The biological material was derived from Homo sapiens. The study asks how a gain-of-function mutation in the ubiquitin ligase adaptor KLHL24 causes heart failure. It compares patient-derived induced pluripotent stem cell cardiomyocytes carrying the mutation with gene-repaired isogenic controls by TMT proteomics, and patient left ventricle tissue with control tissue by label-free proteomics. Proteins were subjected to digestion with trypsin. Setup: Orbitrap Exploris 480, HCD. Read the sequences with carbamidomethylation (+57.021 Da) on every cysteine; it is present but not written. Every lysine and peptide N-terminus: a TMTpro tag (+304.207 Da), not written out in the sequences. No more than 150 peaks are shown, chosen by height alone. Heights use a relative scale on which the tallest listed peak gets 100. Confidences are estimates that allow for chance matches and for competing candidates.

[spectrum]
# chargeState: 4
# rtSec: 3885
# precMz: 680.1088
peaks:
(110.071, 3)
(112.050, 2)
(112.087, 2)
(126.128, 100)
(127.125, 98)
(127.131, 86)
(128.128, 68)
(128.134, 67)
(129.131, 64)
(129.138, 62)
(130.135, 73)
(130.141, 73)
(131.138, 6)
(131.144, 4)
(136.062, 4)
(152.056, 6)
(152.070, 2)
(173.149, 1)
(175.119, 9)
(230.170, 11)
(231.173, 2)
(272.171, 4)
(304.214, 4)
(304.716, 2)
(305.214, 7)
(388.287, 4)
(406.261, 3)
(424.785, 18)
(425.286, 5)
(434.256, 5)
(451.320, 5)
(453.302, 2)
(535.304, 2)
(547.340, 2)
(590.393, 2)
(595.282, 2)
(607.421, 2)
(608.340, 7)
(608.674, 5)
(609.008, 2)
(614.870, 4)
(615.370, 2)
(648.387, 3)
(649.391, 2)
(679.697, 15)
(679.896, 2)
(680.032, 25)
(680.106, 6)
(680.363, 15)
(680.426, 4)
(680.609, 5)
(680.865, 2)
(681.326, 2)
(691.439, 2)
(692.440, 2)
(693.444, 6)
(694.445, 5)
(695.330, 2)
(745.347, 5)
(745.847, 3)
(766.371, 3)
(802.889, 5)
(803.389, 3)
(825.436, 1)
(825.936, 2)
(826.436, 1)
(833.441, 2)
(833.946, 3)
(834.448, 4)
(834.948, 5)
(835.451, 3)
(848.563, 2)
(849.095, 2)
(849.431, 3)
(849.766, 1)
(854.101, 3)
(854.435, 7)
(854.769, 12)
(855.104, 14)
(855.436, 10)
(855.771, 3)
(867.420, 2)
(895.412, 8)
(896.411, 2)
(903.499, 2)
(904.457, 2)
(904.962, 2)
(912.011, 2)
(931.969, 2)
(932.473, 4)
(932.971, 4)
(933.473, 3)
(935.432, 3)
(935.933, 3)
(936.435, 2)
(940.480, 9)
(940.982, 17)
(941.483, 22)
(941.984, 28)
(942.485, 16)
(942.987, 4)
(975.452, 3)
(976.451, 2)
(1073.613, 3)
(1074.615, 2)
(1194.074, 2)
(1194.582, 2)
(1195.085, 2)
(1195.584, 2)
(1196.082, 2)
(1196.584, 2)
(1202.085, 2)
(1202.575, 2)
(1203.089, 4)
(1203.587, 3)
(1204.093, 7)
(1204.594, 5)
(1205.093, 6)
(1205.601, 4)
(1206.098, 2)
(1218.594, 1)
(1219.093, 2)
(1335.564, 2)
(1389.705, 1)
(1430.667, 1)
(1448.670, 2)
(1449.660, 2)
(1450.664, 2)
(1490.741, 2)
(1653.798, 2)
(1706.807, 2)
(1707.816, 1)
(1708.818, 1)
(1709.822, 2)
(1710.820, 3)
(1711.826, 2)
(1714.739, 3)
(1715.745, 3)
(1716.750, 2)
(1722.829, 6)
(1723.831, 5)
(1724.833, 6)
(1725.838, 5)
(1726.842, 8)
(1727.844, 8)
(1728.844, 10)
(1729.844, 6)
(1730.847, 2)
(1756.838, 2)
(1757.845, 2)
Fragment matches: 175.119 y_1 +R; 607.421 y_2 +K; 304.214 y_2(2+); 848.563 y_5 +GAL; 424.785 y_5(2+); 614.870 y_9(2+); 912.011 y_14(2+); 608.340 y_14(3+); 406.261 b_1 +T; 535.304 b_2 +E; 695.330 b_3 +C; 766.371 b_4 +A; 895.412 b_5 +E; 745.347 b_10(2+); 935.432 b_14(2+); 590.393 y_2-NH3; 903.499 y_14-NH3(2+); 867.420 a_5; 680.106 prec(4+); 595.282 internal PPRDE; 112.087 imm R-NH3; 305.214 intact tag; 126.128 tag reporter; 127.125 tag reporter; 127.131 tag reporter; 128.128 tag reporter; 128.134 tag reporter; 129.131 tag reporter; 129.138 tag reporter; 130.135 tag reporter; 130.141 tag reporter; 131.138 tag reporter; 131.144 tag reporter; 304.716 y_2(2+) 13C; 425.286 y_5(2+) 13C; 608.674 y_14(3+) 13C; 609.008 y_14(3+) 13C2; 615.370 y_9(2+) 13C; 745.847 b_10(2+) 13C; 896.411 b_5 13C; 935.933 b_14(2+) 13C; 936.435 b_14(2+) 13C2
Plausible peptides:
#1 TECAEPPRDEPPADGALKR	confident, 99%
Modifications: only the fixed ones; Theoretical neutral mass: 2716.4100 Da; Precursor error: -1.4 ppm; Intensity explained: 63%; Backbone bonds with an ion: 9 of 18; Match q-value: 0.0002; Source protein: Serine/threonine-protein phosphatase 5 (PPP5C, P53041); Location: 9-27; Organism: Homo sapiens; Precursor neutral mass: 2716.406 Da